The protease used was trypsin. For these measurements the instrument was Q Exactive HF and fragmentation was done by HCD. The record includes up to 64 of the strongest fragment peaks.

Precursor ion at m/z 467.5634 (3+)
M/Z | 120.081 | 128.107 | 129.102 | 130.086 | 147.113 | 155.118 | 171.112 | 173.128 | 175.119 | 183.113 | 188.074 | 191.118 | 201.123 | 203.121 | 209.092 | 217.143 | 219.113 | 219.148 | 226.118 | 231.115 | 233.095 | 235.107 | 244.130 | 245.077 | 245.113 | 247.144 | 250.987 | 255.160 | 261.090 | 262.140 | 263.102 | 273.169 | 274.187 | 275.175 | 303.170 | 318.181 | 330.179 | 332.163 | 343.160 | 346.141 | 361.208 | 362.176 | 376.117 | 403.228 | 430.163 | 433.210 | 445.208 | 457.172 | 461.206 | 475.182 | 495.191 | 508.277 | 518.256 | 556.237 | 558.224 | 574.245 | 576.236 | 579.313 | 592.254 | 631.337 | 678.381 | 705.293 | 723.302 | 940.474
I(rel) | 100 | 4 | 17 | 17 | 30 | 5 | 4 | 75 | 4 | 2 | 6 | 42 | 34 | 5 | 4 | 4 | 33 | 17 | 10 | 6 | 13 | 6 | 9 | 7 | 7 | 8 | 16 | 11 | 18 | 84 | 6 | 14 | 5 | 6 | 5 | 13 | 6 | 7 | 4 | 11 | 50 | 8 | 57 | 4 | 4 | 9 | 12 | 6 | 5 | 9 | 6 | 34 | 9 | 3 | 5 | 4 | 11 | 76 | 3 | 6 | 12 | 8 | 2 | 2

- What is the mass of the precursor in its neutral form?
  The value is 1399.668 Da, the product of (m/z − 1.00728) and 3.

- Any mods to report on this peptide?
  Yes, specifically deamidation on N5.

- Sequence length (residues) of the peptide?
  Length: 12 residues.

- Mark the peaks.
  147.113 y1 +K | 262.140 y2 +D | 361.208 y3 +V | 508.277 y4 +F | 579.313 y5 +A | 678.381 y6 +V | 940.474 y8 +N[Deamidated]F | 201.123 b2 +TV | 332.163 b3 +M | 461.206 b4 +E | 576.236 b5 +N[Deamidated] | 723.302 b6 +F | 129.102 y1-H2O | 130.086 y1-NH3 | 244.130 y2-H2O | 245.113 y2-NH3 | 183.113 b2-H2O | 558.224 b5-H2O | 705.293 b6-H2O | 173.128 a2 | 433.210 a4 | 171.112 internal VA | 191.118 internal AF-CO | 203.121 internal VM-CO | 219.113 internal AF | 219.148 internal FV-CO | 231.115 internal VM | 233.095 internal ME-CO | 235.107 internal N[Deamidated]F-CO | 245.077 internal EN[Deamidated] | 247.144 internal FV | 261.090 internal ME | 263.102 internal N[Deamidated]F | 318.181 internal FVA | 376.117 internal MEN[Deamidated] | 475.182 internal VMEN[Deamidated] | 120.081 imm. F

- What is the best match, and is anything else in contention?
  {"TVMEN[Deamidated]FVAFVDK": "near certain, 99%"}

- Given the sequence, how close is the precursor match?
  The m/z should be 467.5637 in theory, so the error is -0.7 ppm.

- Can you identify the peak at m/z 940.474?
  The signal at m/z 940.474 corresponds to y8, namely the last 8 residues (NFVAFVDK), charge 1+.

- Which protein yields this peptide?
  Albumin (ALB, P02769, Bos taurus), residues 569 to 580.